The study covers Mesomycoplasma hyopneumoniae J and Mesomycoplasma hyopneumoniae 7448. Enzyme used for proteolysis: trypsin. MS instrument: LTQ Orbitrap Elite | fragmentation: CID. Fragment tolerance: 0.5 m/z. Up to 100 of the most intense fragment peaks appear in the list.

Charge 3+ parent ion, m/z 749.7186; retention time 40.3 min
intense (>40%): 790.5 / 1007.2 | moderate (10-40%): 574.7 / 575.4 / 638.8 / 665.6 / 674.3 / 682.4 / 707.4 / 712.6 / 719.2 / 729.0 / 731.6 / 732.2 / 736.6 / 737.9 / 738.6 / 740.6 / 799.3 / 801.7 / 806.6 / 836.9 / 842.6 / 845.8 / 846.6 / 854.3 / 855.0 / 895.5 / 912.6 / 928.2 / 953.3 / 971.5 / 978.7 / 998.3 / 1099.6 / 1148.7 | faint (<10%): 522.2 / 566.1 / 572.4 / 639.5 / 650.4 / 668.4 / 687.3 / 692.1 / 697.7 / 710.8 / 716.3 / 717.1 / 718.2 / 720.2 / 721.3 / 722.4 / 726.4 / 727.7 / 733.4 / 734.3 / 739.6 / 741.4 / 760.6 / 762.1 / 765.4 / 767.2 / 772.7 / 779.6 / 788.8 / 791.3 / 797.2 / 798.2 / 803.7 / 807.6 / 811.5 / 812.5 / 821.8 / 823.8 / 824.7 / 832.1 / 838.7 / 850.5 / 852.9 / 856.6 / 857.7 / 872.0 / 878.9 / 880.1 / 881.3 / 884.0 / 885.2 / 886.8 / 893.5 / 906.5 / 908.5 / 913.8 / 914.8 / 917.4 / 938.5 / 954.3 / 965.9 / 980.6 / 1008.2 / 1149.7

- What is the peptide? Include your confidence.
  SFGTFQGVFKPASSSFNPLTK (prob. 0.99)

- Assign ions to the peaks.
  572.4 y5
638.8 y12^2
650.4 b6-H2O
668.4 b6
712.6 y13^2 or b14-H2O^2
762.1 y14^2
790.5 y15^2
838.7 b16^2
893.5 y8
895.5 b17^2
928.2 y17^2
971.5 b9
978.7 y18^2
980.6 y9
1007.2 y19^2
1099.6 b10
1148.7 y11
1149.7 y11 13C